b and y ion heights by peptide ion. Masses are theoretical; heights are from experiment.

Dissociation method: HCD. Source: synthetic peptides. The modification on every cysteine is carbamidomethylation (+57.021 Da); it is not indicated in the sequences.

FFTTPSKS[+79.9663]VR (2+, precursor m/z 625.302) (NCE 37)
175.119 39 y1
274.187 54 y2
295.144 100 b2
377.186 25 y6++
396.192 22 b3
753.365 27 y6
955.461 7 y8

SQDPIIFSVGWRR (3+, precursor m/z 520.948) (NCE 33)
175.119 6 y1
216.098 13 b2
331.125 6 b3
454.248 4 y7++
510.791 9 y8++
567.333 5 y9++
615.859 100 y10++
673.372 35 y11++
760.421 1 y6
907.490 2 y7

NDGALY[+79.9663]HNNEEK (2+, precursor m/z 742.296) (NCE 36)
147.113 36 y1
230.077 100 b2
276.155 29 y2
287.099 75 b3
358.136 39 b4
385.675 3 y6++
405.198 6 y3
471.220 3 b5
507.190 17 y7++
519.241 20 y4
563.732 28 y8++
599.250 22 y9++
627.761 36 y10++
633.284 41 y5
685.275 11 y11++
770.343 62 y6
851.308 23 b7
965.351 6 b8
1013.372 52 y7
1079.394 3 b9
1126.456 36 y8
1197.494 9 y9
1208.437 5 b10
1254.515 15 y10

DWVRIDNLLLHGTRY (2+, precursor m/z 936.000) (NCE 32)
182.081 6 y1
302.114 14 b2
338.182 4 y2
401.182 3 b3
496.251 12 y4
557.283 7 b4
633.310 7 y5
670.367 9 b5
688.378 6 b11++
716.888 3 b12++
746.394 5 y6
785.394 30 b6
845.463 13 b14++
859.478 4 y7
878.486 100 y14++
1086.605 29 y9
1125.605 7 b9
1201.632 9 y10
1238.689 8 b10
1314.716 7 y11

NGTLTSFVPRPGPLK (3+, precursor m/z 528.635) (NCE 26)
147.113 5 y1
172.072 15 b2
273.119 13 b3
382.742 9 y7++
432.277 8 y8++
505.811 11 y9++
549.327 39 y10++
599.851 100 y11++
656.393 80 y12++
667.425 1 y6
706.917 28 y13++
735.427 23 y14++
764.478 41 y7
863.546 7 y8
1010.615 5 y9
1097.647 5 y10
1198.694 3 y11

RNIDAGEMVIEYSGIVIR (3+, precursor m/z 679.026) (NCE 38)
175.119 29 y1
288.203 8 y2
384.235 1 b3
387.271 15 y3
499.262 21 b4
500.355 5 y4
557.377 35 y5
570.299 5 b5
627.321 11 b6
644.409 42 y6
756.363 100 b7
807.472 61 y7
887.404 78 b8
936.515 54 y8
986.472 45 b9
1049.599 34 y9
1099.556 5 b10
1148.667 5 y10
1228.599 8 b11

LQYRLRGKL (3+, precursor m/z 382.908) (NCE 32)
132.102 4 y1
242.150 3 b2
317.218 1 y3
371.756 1 y6++
415.753 2 b6++
453.288 40 y7++
473.319 2 y4
508.312 19 b8++
517.317 100 y8++
586.404 3 y5

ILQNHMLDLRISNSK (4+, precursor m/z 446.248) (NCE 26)
147.113 3 y1
227.175 7 b2
303.672 1 b5++
409.248 100 y7++
438.571 1 y11+++
466.762 2 y8++
476.586 6 y12+++
483.247 2 b8++
519.272 19 y13+++
523.304 5 y9++
545.959 2 b14+++
548.304 1 y5
556.966 85 y14+++
588.824 9 y10++
606.336 1 b5
657.353 8 y11++
714.375 14 y12++
778.404 1 y13++

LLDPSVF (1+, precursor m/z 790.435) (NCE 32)
166.086 7 y1
227.175 13 b2
265.155 42 y2
342.202 39 b3
352.187 6 y3
439.255 4 b4
449.239 100 y4
526.287 11 b5
564.266 9 y5
625.356 23 b6

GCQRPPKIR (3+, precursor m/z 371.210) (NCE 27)
175.119 10 y1
218.059 8 b2
251.613 4 b4++
257.179 1 y4++
288.203 5 y2
300.140 4 b5++
305.705 9 y5++
383.756 19 y6++
416.298 4 y3
447.785 100 y7++
502.219 6 b4
513.351 11 y4
527.801 4 y8++
610.404 14 y5

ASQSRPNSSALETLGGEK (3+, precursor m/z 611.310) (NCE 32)
147.113 13 y1
159.076 23 b2
276.155 3 y2
333.177 14 y3
371.186 3 b7++
390.198 52 y4
414.702 9 b8++
423.732 2 y8++
458.218 16 b9++
493.736 7 b10++
503.282 29 y5
530.268 14 b5
550.278 3 b11++
604.330 72 y6
614.799 2 b12++
729.881 8 y14++
733.373 100 y7
741.364 9 b7
773.397 89 y15++
837.426 83 y16++
846.457 56 y8
880.942 22 y17++
915.428 25 b9
917.494 25 y9
986.465 52 b10
1004.526 7 y10
1091.558 6 y11
1099.549 7 b11

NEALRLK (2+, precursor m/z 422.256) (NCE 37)
147.113 13 y1
244.093 20 b2
260.197 8 y2
300.713 4 y5++
315.130 8 b3
416.298 17 y3
529.382 50 y4
584.315 4 b5
600.419 100 y5
729.462 23 y6

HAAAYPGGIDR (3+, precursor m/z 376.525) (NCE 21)
175.119 7 y1
209.103 8 b2
280.140 6 b3
290.146 5 y2
306.150 3 b6++
307.666 100 y6++
334.661 1 b7++
351.178 46 b4
389.198 1 y7++
403.230 2 y3
460.251 20 y4
514.241 61 b5
517.273 66 y5
614.326 29 y6
725.337 1 b8

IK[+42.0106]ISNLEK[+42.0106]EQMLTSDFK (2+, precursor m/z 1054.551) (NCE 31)
147.113 5 y1
284.197 100 b2
294.181 13 y2
397.281 19 b3
409.208 4 y3
496.240 11 y4
597.288 31 y5
598.356 4 b5
710.372 18 y6
711.440 5 b6
841.412 19 y7
969.471 19 y8
1098.514 22 y9
1268.619 16 y10
1397.662 25 y11
1510.746 6 y12
1624.789 6 y13
1711.821 16 y14
1824.905 4 y15